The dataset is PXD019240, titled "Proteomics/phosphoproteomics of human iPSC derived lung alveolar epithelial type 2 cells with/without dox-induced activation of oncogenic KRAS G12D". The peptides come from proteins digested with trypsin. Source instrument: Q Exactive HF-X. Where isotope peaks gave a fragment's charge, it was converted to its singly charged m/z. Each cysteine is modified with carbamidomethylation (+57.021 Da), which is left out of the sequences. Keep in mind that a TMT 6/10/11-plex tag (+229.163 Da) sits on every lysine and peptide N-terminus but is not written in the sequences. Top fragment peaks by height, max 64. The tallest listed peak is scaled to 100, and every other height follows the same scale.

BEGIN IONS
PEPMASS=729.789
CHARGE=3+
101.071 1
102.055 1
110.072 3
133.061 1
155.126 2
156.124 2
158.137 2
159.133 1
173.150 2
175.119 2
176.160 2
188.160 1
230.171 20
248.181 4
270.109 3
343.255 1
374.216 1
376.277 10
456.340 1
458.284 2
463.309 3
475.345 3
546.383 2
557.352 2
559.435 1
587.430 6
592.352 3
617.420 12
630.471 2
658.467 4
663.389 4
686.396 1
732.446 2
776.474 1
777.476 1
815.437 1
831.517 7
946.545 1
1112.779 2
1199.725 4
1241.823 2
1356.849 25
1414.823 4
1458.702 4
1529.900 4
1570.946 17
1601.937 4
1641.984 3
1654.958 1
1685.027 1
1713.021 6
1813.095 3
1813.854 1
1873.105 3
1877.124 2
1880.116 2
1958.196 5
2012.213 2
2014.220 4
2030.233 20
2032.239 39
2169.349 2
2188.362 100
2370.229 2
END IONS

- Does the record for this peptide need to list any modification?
  Negative.

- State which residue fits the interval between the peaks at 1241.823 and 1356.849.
  Observed difference: 115.026. Matching residue: aspartate (D). Residue mass: 115.027.

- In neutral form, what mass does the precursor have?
  2186.345 Da. Working: subtract the proton mass 1.00728 from the m/z, then multiply by 3.

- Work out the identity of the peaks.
  376.277 → y1 +K
475.345 → y2 +V
546.383 → y3 +A
617.420 → y4 +A
732.446 → y5 +D
831.517 → y6 +V
946.545 → y7 +D
1529.900 → y10 +PKE
587.430 → b1 +K
658.467 → b2 +A
1112.779 → b4 +PK
1241.823 → b5 +E
1356.849 → b6 +D
1570.946 → b8 +VD
1641.984 → b9 +A
1713.021 → b10 +A
1414.823 → y9-H2O
559.435 → a1
630.471 → a2
1685.027 → a10
102.055 → imm(E)
230.171 → tag ion

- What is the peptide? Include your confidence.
  KAPKEDVDAAVK (99%)

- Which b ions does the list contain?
  b1, b2, b4, b5, b6, b8, b9 and b10.

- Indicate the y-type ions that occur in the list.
  y1, y2, y3, y4, y5, y6, y7 and y10.